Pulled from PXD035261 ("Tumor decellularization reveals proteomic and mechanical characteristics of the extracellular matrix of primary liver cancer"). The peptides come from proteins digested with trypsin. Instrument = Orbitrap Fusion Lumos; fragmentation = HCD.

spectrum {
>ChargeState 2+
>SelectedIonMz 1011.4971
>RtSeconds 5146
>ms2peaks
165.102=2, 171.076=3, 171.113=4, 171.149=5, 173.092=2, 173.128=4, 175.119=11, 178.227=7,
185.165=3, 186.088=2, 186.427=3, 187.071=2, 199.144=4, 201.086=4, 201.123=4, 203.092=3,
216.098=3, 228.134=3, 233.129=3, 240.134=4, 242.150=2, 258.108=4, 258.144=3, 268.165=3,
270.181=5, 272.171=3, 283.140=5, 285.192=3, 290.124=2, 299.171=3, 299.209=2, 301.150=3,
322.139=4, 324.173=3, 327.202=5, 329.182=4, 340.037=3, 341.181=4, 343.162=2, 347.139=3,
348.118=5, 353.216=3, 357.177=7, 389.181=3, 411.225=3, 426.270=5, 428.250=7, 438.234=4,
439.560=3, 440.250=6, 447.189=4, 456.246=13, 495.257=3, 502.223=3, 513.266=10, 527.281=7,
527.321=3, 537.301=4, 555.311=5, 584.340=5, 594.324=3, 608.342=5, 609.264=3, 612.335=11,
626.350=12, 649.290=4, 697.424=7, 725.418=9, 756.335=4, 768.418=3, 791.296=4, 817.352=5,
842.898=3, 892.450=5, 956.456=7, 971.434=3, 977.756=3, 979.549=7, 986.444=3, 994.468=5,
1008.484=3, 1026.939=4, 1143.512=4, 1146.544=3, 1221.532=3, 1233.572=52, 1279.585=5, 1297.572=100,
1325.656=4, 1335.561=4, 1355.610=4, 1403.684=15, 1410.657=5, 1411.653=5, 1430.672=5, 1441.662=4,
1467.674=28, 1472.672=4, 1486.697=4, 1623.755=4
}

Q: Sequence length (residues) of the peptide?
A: Residue count: 19.

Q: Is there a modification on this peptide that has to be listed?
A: Yes. Modification entry: deamidation on Q4 and oxidation on M16.

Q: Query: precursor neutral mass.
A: A neutral mass of 2020.980 Da follows from (m/z − 1.00728) × 2.

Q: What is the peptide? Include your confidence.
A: VVAQ(+0.98)GVGIPEDSIFTM(+15.99)ADR
Assignment confidence: near certain, 99%

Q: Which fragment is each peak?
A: y1 = 175.12, y5 = 609.26, y6 = 756.34, y8 = 956.46, y11 = 1297.57, y11 2+ = 649.29, y12 = 1410.66, y13 = 1467.67, y15 = 1623.76, b2 = 199.14, b3 = 270.18, b5 = 456.25, b6 = 555.31, b7 = 612.34, b8 = 725.42, y8-CH4SO = 892.45, y11-CH4SO = 1233.57, y13-CH4SO = 1403.68, b5-H2O = 438.23, b6-H2O = 537.30, b7-H2O = 594.32, a2 = 171.15, a5 = 428.25, a6 = 527.32, a7 = 584.34, a8 = 697.42, int AQ(+0.98)G = 258.11, int GIP = 268.17, int GVGI = 327.20, int Q(+0.98)GVG = 343.16, int VAQ(+0.98)G = 357.18, y12 isotope = 1411.65

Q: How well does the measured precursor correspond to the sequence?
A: The calculated value is m/z 1011.4961, and the resulting error is +1.0 ppm.

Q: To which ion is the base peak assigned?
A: You are looking at y11 at m/z 1297.572, which corresponds to the last 11 residues (PEDSIFTMADR), charge 1+.

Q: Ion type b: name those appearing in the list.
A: b2, b3, b5, b6, b7 and b8.

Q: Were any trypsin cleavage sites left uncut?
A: Missed cleavages: none.